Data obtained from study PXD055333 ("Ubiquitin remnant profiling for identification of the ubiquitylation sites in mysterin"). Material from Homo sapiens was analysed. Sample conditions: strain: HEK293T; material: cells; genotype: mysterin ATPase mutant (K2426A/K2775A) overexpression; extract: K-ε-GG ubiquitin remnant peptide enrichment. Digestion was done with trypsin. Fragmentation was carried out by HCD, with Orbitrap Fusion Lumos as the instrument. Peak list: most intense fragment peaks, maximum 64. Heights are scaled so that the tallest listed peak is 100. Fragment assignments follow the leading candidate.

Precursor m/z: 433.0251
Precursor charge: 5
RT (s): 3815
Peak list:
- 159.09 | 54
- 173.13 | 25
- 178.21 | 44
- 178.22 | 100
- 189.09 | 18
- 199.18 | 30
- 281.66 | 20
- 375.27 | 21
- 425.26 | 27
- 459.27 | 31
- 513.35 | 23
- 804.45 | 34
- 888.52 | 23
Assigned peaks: 425.26 [y3+ +LHR], 281.66 [y4++ +H], 804.45 [y6+ +EI], 459.27 [y7++ +I], 159.09 [immonium W]
Candidate: QSIK[GG]ETPC[Carbamidomethyl]WIEIHLHR (0.90)
Monoisotopic mass: 2160.0898 Da
Mass error: -0.3 ppm
From protein: Mothers against decapentaplegic homolog 4 (SMAD4, Q13485)
Residues: 516-531
Residues whose order the peaks leave open: Q1-W9, E11-I12, L14-R16